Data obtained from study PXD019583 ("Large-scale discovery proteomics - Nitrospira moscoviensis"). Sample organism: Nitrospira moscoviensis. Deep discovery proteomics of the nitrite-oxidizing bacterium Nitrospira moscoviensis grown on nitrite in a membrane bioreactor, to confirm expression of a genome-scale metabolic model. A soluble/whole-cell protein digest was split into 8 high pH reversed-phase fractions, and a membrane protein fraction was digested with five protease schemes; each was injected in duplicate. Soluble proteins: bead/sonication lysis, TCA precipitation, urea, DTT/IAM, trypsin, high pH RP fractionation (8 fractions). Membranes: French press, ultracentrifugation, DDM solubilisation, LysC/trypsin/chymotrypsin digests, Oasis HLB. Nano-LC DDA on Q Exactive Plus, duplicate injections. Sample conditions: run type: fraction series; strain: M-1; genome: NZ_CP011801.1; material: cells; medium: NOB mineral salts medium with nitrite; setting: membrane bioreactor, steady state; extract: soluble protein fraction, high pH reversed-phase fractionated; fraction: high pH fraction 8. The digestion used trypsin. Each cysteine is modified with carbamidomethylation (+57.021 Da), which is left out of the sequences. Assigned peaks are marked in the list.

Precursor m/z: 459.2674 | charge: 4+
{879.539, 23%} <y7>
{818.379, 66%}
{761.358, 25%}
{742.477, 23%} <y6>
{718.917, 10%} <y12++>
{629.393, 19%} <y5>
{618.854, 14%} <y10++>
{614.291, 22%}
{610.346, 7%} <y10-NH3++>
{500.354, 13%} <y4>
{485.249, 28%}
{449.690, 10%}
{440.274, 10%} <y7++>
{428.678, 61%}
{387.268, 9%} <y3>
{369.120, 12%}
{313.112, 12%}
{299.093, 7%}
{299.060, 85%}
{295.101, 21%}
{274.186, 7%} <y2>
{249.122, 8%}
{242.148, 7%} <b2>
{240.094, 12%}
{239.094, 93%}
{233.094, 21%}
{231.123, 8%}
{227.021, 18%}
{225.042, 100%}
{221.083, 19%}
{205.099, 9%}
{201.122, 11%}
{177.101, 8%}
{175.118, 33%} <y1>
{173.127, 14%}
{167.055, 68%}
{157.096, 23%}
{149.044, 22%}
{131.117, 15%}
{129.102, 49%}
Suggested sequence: LQGVSINDKHIEIIVR
Certainty: confident
Close rivals: none
Modified residues: none; Elemental formula: C81H140N24O24; Intensity explained: 17%; Bonds covered: 10 of 15; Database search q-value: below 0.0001; Taxon: Nitrospira moscoviensis